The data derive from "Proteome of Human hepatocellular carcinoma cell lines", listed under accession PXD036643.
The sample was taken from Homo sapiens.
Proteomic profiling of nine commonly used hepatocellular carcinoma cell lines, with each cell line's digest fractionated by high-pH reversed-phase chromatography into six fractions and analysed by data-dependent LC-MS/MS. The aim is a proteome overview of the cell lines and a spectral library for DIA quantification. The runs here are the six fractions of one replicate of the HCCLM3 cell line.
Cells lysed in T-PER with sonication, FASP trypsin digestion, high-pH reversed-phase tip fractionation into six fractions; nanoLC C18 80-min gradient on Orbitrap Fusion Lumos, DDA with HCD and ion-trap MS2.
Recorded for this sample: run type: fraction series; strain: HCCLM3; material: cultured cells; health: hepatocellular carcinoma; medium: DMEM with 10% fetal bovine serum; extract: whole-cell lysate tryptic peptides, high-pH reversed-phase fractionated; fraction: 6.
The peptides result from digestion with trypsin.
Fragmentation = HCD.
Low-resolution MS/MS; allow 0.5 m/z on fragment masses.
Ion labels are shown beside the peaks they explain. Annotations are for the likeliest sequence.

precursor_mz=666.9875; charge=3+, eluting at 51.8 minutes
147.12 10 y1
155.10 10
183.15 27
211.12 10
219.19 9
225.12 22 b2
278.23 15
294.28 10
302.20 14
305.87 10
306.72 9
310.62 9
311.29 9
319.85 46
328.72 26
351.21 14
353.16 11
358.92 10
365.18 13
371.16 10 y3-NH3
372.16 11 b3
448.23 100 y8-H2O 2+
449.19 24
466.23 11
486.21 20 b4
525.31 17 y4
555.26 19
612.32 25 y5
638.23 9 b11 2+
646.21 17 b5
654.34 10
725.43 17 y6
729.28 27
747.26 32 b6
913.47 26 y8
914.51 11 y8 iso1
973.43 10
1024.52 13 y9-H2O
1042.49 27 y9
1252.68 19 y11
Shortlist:
- HSFNC(cam)TPIEGMLSHQLK (prob. 0.99)
Elemental formula: C86H135N25O26S2 | Precursor mass error: -2.2 ppm | Backbone bonds with an ion: 11 of 16 | Taxon: Homo sapiens | Peptide ends: one end was not made by the enzyme